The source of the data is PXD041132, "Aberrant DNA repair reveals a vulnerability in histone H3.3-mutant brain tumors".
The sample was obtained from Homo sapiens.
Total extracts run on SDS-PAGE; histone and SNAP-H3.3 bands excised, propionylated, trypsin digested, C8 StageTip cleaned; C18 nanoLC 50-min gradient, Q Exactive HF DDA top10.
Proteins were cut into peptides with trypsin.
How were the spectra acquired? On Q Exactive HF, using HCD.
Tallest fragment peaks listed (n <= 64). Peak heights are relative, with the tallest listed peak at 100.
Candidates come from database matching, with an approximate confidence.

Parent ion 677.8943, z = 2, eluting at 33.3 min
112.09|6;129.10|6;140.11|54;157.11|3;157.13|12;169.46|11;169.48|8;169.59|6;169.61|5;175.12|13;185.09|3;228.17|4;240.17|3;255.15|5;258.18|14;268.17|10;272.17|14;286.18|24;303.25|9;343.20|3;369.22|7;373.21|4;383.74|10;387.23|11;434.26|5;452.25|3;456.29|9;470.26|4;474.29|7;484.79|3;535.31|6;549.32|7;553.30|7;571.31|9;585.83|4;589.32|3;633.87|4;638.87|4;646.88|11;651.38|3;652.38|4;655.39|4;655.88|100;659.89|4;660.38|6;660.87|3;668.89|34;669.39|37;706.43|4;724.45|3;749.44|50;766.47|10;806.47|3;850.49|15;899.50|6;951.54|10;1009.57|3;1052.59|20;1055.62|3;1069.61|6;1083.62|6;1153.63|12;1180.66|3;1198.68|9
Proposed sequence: K[Propionyl]TTTTPGRK[Propionyl]PR (moderate, 75%); alternatively [Propionyl]-KTTTTPGRK[Propionyl]PR (very weak, 10%)
Taxon: Homo sapiens; Measured neutral mass: 1353.774 Da
Fragment annotation (best match): 749.44 [y6-NH3+] | 669.39 [prec-NH3++] | 668.89 [prec-H2O++] | 286.18 [b2+] | 1052.59 [y9-NH3+] | 850.49 [y7-NH3+] | 272.17 [y2+] | 258.18 [a2+] | 175.12 [y1+] | 157.13 [a1+] | 1153.63 [y10-NH3+] | 387.23 [b3+] | 766.47 [y6+] | 383.74 [y6++] | 951.54 [y8-NH3+] | 268.17 [b2-H2O+] | 456.29 [y3+] | 571.31 [b5-H2O+] | 369.22 [b3-H2O+] | 1083.62 [b9+] | 535.31 [y9++] | 899.50 [b8+] | 1069.61 [y9+] | 112.09 [imm. R-NH3] | 434.26 [y7++] | 255.15 [y2-NH3+] | 652.38 [y5-NH3+] | 585.83 [y10++] | 470.26 [b4-H2O+] | 1180.66 [b10+] | 1055.62 [a9+] | 484.79 [y8++] | 157.11 [y1-H2O+] | 589.32 [b5+]